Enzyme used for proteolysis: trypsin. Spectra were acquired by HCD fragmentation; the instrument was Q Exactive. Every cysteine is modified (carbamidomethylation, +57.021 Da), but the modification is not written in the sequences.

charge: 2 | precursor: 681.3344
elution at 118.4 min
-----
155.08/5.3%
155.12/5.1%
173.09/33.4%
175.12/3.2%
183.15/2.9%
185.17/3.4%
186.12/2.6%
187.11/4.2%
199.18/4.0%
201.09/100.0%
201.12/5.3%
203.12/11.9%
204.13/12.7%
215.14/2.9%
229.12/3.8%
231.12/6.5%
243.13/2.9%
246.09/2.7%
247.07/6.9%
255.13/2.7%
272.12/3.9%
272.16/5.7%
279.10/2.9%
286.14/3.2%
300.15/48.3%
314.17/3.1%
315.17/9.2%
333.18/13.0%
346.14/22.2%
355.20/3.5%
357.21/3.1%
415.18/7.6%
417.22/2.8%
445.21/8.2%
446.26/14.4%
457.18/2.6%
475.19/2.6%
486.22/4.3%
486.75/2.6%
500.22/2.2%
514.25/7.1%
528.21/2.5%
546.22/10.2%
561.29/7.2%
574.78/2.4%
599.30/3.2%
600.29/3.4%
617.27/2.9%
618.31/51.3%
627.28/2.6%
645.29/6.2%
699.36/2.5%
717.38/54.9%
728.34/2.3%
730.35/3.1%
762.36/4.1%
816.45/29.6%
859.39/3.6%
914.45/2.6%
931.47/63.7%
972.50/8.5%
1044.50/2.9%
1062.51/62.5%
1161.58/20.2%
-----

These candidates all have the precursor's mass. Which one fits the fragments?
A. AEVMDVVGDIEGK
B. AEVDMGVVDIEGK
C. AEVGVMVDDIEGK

Choice A (AEVMDVVGDIEGK). Matched b and y ions per candidate: 14 for A, 11 for B and 8 for C.

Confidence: secure, 99%
Identified fragments: y2 +GK 204.13, y3 +E 333.18, y4 +I 446.26, y5 +D 561.29, y6 +G 618.31, y7 +V 717.38, y8 +V 816.45, y9 +D 931.47, y10 +M 1062.51, y11 +V 1161.58, b2 +AE 201.09, b3 +V 300.15, b5 +MD 546.22, b6 +V 645.29, y2-H2O 186.12, y2-NH3 187.11, y3-H2O 315.17, y7-H2O 699.36, y9-NH3 914.45, y10-H2O 1044.50, b5-H2O 528.21, b6-H2O 627.28, a2 173.09, a3 272.16, EV-CO internal 201.12, VM-CO internal 203.12, IE-CO internal 215.14, EV internal 229.12, VM internal 231.12, IE internal 243.13, MD internal 247.07, VGD internal 272.12, GDI internal 286.14, DVV internal 314.17, VMD internal 346.14, GDIE internal 415.18, VMDV internal 445.21, EVMD internal 475.19